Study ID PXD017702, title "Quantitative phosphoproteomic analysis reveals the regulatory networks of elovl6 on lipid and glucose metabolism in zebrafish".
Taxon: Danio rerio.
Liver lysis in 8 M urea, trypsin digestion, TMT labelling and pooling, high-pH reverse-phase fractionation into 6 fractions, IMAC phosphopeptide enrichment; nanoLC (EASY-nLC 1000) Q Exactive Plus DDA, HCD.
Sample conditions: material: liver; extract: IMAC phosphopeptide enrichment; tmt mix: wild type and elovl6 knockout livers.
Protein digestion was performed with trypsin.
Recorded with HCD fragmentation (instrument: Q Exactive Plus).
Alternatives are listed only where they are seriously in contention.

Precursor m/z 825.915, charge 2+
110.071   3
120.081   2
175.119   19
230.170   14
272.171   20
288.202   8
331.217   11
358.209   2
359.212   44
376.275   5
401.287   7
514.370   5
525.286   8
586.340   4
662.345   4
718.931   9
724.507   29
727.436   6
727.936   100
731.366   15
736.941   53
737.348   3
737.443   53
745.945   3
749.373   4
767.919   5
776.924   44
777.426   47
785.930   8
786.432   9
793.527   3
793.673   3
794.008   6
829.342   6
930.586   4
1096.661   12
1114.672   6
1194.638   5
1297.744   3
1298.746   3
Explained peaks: y1 at 175.12 | y2 at 288.20 | y3 at 401.29 | y4 at 514.37 | y6 at 724.51 | b1 at 359.21 | y7-H3PO4 at 793.53 | y8-H3PO4 at 930.59 | y10-H3PO4 at 1194.64 | b3-H3PO4 at 525.29 | b4-H3PO4 at 662.35 | b5-H3PO4 at 829.34 | a1 at 331.22 | parent-H3PO4++ at 776.92 | immonium H at 110.07 | intact tag at 230.17 | parent-H3PO4++ 13C at 777.43
Top candidate: (+229.16)-EPS(+79.97)HS(+79.97)PILILR (confidence 0.99)
Modifications: a TMT 6/10/11-plex tag on the N-terminus, phosphorylation on S3 and phosphorylation on S5
Elemental formula: C65[13C]4H118N17[15N]O24P2
Calculated monoisotopic mass: 1649.8146 Da
Bond coverage: 6 of 10
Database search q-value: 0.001
From protein: Si:dkey-67c22.2 (sona, A0A8N7UZ56)
Protein positions: 864-874
Species: Danio rerio
Residues whose order the peaks leave open: P2-S5, P6-I7